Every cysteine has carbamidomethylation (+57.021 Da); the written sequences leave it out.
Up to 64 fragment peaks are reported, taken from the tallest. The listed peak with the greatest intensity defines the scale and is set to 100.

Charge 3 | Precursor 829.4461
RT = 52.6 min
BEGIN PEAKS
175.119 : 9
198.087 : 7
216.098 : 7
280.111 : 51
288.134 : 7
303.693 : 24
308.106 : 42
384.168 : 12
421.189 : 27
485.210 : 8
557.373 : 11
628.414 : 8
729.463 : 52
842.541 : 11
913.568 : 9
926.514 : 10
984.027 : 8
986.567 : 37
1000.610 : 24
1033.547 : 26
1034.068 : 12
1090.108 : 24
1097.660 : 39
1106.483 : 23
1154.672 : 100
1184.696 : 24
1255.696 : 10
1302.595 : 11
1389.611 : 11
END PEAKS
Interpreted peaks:
175.119: y1 +R
557.373: y5
628.414: y6 +A
729.463: y7 +T
842.541: y8 +I
913.568: y9 +A
1000.610: y10 +S
1097.660: y11 +P
1184.696: y12 +S
926.514: y18++
984.027: y19++ +D
1033.547: y20++ +V
1090.108: y21++ +I
308.106: b2 +CF
421.189: b3 +I
1106.483: b9
1302.595: b11 +PV
280.111: a2
Plausible peptides:
* CFIVDERGEPVSPSAITALVAVR (fairly confident)
Mods: only the fixed ones
Molecular formula: C109H180N30O34S
Theoretical neutral mass: 2485.2999 Da
Cleavages seen: 14 of 22
Source protein: Phosphomannomutase/phosphoglucomutase (manB, A0A9R0P5H0)
Organism: Amycolatopsis mediterranei

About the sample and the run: Sampled organism(s): Amycolatopsis mediterranei S699. Recorded for this sample: material: cells. The protein sample was treated with trypsin for digestion. The instrument used was Q Exactive.